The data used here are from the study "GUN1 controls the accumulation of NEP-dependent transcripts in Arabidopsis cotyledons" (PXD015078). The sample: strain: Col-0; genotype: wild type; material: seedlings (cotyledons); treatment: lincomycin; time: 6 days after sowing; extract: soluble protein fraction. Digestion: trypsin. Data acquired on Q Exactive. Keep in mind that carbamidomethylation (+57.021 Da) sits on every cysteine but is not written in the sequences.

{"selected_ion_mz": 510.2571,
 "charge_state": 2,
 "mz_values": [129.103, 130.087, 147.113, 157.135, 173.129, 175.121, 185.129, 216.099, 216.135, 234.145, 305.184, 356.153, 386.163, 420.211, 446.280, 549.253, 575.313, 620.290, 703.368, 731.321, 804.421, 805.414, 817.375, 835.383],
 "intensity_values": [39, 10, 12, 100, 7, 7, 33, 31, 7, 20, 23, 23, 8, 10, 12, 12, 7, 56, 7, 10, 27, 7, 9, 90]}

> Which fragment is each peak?
y1 +K = 147.113 | y2 +S = 234.145 | y3 +A = 305.184 | y4 +D = 420.211 | y5 +E = 549.253 | y6 +A = 620.290 | y8 +SQ = 835.383 | b2 +AL = 185.129 | y1-H2O = 129.103 | y1-NH3 = 130.087 | y2-H2O = 216.135 | y7-NH3 = 731.321 | y8-H2O = 817.375 | a2 = 157.135 | internal SQ = 216.099

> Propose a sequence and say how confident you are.
ALSQAEDASK [0.99]